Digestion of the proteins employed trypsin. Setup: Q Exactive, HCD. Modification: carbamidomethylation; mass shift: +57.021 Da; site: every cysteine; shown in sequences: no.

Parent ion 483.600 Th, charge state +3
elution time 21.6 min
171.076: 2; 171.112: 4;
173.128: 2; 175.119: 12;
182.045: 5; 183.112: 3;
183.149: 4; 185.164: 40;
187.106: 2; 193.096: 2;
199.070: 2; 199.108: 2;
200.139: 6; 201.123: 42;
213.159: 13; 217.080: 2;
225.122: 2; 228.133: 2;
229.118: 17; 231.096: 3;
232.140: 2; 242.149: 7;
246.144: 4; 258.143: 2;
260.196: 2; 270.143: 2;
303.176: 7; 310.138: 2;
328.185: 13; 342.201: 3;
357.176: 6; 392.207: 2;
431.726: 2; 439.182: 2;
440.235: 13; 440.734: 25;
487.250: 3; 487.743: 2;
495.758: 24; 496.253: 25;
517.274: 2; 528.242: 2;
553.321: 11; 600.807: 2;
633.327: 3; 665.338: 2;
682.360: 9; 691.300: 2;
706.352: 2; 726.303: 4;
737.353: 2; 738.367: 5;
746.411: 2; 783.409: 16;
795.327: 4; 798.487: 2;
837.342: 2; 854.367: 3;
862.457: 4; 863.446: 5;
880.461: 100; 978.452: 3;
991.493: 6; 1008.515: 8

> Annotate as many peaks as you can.
m/z 171.112: internal-PT-CO
m/z 175.119: y_1
m/z 185.164: a_2
m/z 199.108: internal-PT
m/z 201.123: internal-LD-CO
m/z 213.159: b_2
m/z 229.118: internal-LD
m/z 231.096: internal-TE
m/z 242.149: internal-IQ
m/z 303.176: y_2
m/z 328.185: b_3
m/z 342.201: internal-LDI
m/z 357.176: internal-DIQ
m/z 392.207: y_6(2+)
m/z 431.726: y_7-H2O(2+)
m/z 440.235: y_3
m/z 440.734: y_7(2+)
m/z 495.758: y_8-H2O(2+)
m/z 496.253: y_8-NH3(2+)
m/z 553.321: y_4
m/z 665.338: y_5-NH3
m/z 682.360: y_5
m/z 706.352: internal-PTEIHQ
m/z 783.409: y_6
m/z 862.457: y_7-H2O
m/z 880.461: y_7
m/z 991.493: y_8-NH3
m/z 1008.515: y_8

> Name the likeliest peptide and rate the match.
VLDIQPTEIHQR (99%)

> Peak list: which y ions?
y1, y2, y3, y4, y5, y6, y7 and y8.

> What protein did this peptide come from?
fructose-bisphosphatase (LOC104232283, A0A1U7WV18, Nicotiana sylvestris), residues 380 to 391 (other genes whose proteins hold it: 2).

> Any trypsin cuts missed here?
Zero missed sites.

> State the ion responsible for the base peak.
m/z 880.461 is y_7: the last 7 residues (PTEIHQR), charge 1+.